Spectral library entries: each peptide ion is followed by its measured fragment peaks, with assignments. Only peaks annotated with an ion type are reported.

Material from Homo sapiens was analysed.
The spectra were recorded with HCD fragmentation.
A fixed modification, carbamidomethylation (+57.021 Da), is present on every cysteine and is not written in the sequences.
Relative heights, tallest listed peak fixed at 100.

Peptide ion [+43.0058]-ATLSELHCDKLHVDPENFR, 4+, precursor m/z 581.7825
(173.128 2) "int(LS-CO)"
(175.119 15) "y1"
(187.144 16) "int(TL-CO)"
(189.086 2) "int(SE-CO)"
(197.129 11) "int(TL-H2O)"
(198.087 8) "b2-H2O"
(201.123 2) "int(LS)"
(215.139 3) "int(TL)"
(216.097 7) "b2"
(217.082 11) "int(SE)"
(251.150 8) "int(LH)"
(312.156 7) "int(VDP)"
(330.168 2) "int(LSE)"
(331.668 3) "y5^2"
(352.162 3) "int(HVD)"
(413.124 2) "int(HCD)"
(436.231 7) "y3"
(467.222 3) "int(SELH)"
(507.238 4) "y8^2"
(517.242 2) "int(CDKL)"
(556.264 8) "y13^3"
(593.953 3) "y14^3"
(662.326 100) "y5"
(665.979 12) "y16^3"
(668.315 4) "b17^3"
(765.366 11) "y12^2"
(777.354 15) "y6"
(833.894 9) "y13^2"
(876.419 18) "y7"
(890.438 3) "y14^2"
(1013.478 10) "y8"
Assignment confidence: very strong

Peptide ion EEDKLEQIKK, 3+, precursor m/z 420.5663
(129.102 100) "y1-H2O"
(130.086 18) "y1-NH3"
(147.113 22) "y1"
(194.650 1) "y3^2"
(214.155 2) "int(QI-CO)"
(215.140 2) "int(LE-CO)"
(231.097 7) "a2"
(240.098 2) "int(EQ-H2O)"
(241.082 18) "b2-H2O"
(242.150 2) "int(QI)"
(242.186 8) "int(KL)"
(243.134 2) "int(LE)"
(244.129 19) "int(DK)"
(250.166 7) "y4-NH3^2"
(257.197 7) "y2-H2O"
(258.108 2) "int(EQ)"
(258.680 2) "y4^2"
(275.208 19) "y2"
(314.196 9) "y5-H2O^2"
(356.104 3) "b3-H2O"
(357.211 2) "int(DKL)"
(371.191 5) "int(LEQ)"
(371.231 2) "y6-NH3^2"
(379.742 7) "y6^2"
(388.293 16) "y3"
(414.563 67) "precursor-H2O^3"
(435.276 3) "y7-NH3^2"
(443.790 9) "y7^2"
(484.204 12) "b4-H2O"
(492.300 3) "y8-H2O^2"
(492.791 7) "y8-NH3^2"
(498.337 8) "y4-H2O"
(499.329 19) "y4-NH3"
(501.303 19) "y8^2"
(516.350 13) "y4"
(556.817 7) "y9-H2O^2"
(557.291 10) "b9^2"
(565.822 2) "y9^2"
(597.288 37) "b5-H2O"
(627.380 7) "y5-H2O"
(645.396 12) "y5"
(726.333 13) "b6-H2O"
(740.470 2) "y6-H2O"
(741.455 2) "y6-NH3"
(758.481 12) "y6"
(854.388 5) "b7-H2O"
Assignment confidence: very strong